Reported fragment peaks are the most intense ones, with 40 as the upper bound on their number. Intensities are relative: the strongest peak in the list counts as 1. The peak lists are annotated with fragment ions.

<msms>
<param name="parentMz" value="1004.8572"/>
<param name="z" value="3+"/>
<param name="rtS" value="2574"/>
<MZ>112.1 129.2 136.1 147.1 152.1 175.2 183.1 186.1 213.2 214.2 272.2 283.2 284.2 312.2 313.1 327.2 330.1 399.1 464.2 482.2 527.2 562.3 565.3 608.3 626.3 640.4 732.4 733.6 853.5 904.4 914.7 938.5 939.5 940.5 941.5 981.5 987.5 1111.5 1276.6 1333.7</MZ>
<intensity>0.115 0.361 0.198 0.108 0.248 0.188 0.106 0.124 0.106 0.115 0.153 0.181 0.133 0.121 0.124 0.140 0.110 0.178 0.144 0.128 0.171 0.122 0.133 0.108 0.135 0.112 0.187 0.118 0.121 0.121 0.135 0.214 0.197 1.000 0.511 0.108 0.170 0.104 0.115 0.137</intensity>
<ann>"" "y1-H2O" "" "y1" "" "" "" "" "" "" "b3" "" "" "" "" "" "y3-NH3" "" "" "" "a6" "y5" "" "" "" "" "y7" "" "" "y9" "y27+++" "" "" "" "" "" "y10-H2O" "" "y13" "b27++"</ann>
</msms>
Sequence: TGIPDADKVNIQIADGKATVTGDGLSQEAK
Probability: 90%
Close rivals: none in contention
PTMs: none
Molecular formula: C127H214N36O48
Calculated mass: 3011.5411 Da
Intensity explained: 27%
Bond coverage: 7 of 29
Source protein: Potassium binding protein Kbp (kbp, P0ADE6)
Position in protein: 38-67
Order not shown by the fragments: T1-I3, P4-K17, A18-T21, G22-D23, G24-L25, S26-Q27, E28-A29

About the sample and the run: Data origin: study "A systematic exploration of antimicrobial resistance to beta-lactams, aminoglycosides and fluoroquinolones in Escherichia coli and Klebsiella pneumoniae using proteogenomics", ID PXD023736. Organism of origin: Escherichia coli. Clinical Escherichia coli and Klebsiella pneumoniae isolates were profiled by whole genome sequencing, broth microdilution susceptibility testing and shotgun proteomics to see which antimicrobial resistance proteins can be detected by LC-MS/MS and explain resistance to beta-lactams, aminoglycosides and fluoroquinolones. Protein abundances, including porins, were compared between resistant and susceptible isolates. The sample: material: cell pellet; medium: Mueller-Hinton II broth; time: overnight culture. Proteins were digested with trypsin. Precursors were fragmented using HCD; instrument: Orbitrap Fusion Lumos. Fragment tolerance: 0.5 m/z.